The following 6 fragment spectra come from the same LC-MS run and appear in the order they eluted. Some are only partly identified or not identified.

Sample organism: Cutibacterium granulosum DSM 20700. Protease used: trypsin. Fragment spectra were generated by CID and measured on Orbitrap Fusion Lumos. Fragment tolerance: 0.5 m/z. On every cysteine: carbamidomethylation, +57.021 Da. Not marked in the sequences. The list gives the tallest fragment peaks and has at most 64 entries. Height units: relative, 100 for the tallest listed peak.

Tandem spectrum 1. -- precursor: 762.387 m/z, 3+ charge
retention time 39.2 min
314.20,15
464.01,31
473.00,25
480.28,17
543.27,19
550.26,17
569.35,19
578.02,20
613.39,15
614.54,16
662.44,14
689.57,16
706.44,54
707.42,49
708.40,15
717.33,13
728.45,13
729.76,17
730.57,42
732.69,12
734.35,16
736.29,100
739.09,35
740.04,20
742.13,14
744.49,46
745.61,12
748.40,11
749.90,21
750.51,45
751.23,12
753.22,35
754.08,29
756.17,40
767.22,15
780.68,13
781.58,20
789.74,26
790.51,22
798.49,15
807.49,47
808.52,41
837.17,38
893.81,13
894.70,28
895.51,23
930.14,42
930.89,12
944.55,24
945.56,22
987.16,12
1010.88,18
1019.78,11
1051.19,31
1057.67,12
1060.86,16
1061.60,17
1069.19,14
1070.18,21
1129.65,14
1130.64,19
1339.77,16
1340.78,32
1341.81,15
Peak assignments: 689.57 = y11 2+, 739.09 = y12 2+, 837.17 = y14 2+, 894.70 = y15 2+, 930.14 = y16 2+, 1051.19 = y18 2+, 314.20 = b3, 613.39 = b6, 736.29 = b14 2+, 480.28 = b5-H2O, 614.54 = b12-H2O 2+ or y16-H2O 3+
Candidate: LAEIADPVVSSYPEVSCHRR [likely]

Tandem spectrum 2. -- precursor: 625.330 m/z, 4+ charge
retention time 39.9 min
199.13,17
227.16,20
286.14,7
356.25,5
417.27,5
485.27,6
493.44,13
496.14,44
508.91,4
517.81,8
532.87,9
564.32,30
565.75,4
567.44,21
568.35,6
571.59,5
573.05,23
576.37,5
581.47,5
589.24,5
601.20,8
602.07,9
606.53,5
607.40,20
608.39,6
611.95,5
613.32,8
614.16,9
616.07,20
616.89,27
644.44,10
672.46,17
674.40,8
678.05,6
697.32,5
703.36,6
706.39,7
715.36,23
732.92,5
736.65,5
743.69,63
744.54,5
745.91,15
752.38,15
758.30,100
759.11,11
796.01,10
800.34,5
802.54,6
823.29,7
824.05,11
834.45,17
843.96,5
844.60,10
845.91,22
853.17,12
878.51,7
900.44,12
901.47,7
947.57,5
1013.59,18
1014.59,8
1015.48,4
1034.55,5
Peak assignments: none made
Candidate: unknown

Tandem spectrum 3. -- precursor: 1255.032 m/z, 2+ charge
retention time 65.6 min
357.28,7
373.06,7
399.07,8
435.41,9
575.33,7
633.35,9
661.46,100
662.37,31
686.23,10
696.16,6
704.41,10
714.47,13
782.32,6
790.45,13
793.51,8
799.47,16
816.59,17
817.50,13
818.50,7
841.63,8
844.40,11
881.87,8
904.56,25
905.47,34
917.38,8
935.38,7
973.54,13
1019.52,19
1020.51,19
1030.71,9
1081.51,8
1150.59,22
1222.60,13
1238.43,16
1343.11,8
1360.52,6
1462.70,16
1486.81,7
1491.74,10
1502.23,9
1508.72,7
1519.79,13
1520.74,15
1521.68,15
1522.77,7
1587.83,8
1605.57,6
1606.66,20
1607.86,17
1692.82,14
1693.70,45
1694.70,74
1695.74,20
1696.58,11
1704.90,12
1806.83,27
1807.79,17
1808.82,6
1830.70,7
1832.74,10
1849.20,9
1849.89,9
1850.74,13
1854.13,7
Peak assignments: none made
Candidate: unidentified

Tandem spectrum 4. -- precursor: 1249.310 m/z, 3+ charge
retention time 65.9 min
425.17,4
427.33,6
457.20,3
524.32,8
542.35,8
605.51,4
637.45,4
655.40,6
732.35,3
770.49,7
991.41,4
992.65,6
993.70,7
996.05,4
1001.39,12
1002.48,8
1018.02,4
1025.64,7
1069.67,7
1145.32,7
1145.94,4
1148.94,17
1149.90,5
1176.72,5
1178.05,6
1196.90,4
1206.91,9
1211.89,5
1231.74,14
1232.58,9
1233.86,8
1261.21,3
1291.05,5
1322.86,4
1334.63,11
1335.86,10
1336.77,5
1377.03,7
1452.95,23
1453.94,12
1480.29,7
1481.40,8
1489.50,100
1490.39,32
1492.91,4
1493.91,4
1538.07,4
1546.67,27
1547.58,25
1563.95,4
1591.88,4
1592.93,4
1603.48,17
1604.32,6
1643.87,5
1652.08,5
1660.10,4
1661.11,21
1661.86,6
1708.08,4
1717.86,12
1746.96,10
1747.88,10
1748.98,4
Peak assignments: 1334.63 = y12, 1492.91 = y14, 1211.89 = y23 2+, 1546.67 = y30 2+, 427.33 = b4, 542.35 = b5, 655.40 = b6, 1206.91 = b24 2+, 524.32 = b5-H2O, 637.45 = b6-H2O, 1592.93 = b16-NH3, 1493.91 = y14 isotope
Candidate: TLVIDIDPQGNASTALGVHHDVGTPGTYEVLLEGEK [probable]
Share of listed intensity explained: 16%
Protein match: Chromosome partitioning protein ParA (H641_03083, U1GKU6)
Species: Cutibacterium granulosum

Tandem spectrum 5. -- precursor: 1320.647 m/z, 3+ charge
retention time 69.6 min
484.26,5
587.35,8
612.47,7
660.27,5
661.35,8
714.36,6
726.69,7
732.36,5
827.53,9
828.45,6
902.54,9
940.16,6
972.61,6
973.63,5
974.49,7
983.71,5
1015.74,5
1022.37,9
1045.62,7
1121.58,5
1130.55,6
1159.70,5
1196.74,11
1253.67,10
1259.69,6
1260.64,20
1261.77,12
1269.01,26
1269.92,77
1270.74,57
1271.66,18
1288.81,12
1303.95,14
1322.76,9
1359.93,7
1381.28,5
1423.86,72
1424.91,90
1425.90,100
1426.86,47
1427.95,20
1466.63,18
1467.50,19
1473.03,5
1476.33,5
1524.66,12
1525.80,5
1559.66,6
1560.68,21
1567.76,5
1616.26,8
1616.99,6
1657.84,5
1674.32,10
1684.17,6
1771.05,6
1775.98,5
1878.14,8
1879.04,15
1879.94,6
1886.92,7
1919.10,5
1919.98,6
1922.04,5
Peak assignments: none made
Candidate: no peptide assigned

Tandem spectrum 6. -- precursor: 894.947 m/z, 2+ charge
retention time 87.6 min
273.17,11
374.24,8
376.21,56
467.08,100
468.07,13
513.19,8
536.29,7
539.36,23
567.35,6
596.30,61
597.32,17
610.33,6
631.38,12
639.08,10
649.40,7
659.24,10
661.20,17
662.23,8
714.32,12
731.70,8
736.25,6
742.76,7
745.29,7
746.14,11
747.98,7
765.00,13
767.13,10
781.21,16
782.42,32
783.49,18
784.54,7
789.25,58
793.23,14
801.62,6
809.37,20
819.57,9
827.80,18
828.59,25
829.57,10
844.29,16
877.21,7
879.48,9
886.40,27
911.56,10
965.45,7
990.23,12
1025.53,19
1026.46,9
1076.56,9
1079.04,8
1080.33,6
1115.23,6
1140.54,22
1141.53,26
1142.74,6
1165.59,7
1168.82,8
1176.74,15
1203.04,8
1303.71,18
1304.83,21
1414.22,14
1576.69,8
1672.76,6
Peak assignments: 376.21 = y3, 539.36 = y4, 596.30 = y5, 844.29 = b7, 1672.76 = y14-NH3, 567.35 = b5-NH3, 1165.59 = a10, 597.32 = y5 isotope
Candidate: VGDRRPYPDHGYTQK [possible]